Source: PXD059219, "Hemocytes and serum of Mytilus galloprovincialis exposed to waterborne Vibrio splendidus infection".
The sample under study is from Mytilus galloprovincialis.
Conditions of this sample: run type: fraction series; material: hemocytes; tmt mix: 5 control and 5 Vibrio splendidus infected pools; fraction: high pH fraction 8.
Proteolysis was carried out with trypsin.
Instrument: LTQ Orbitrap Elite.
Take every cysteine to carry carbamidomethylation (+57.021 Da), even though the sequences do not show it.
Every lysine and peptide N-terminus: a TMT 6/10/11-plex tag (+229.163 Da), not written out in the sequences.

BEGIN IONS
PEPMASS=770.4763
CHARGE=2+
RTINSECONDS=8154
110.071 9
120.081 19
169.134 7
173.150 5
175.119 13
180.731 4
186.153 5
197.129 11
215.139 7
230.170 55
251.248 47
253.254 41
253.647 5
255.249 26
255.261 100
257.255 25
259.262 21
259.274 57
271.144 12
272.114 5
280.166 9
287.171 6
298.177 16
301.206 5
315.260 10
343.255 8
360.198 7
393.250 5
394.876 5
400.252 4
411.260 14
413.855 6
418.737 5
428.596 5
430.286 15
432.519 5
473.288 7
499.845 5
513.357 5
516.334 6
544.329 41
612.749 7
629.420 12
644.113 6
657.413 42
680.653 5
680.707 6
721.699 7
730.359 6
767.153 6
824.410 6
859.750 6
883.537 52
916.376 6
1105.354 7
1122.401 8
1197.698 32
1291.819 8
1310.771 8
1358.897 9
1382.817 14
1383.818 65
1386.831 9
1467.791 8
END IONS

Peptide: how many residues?
Peptide length = 12 residues.

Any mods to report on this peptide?
The answer is no.

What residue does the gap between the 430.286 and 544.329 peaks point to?
The residue mass of asparagine (N) is 114.043, which matches the gap of 114.043.

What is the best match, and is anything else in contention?
LSNIPVTIIQGR
Probability correct: 99%

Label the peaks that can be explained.
175.119  y1+
230.170  tag ion
280.166  int. PVT-H2O
298.177  int. PVT
315.260  a1+
343.255  b1+
360.198  y3+
411.260  int. IPVT
430.286  b2+
473.288  y4+
516.334  a3+
544.329  b3+
629.420  a4+
657.413  b4+
883.537  y8+
1197.698  y11+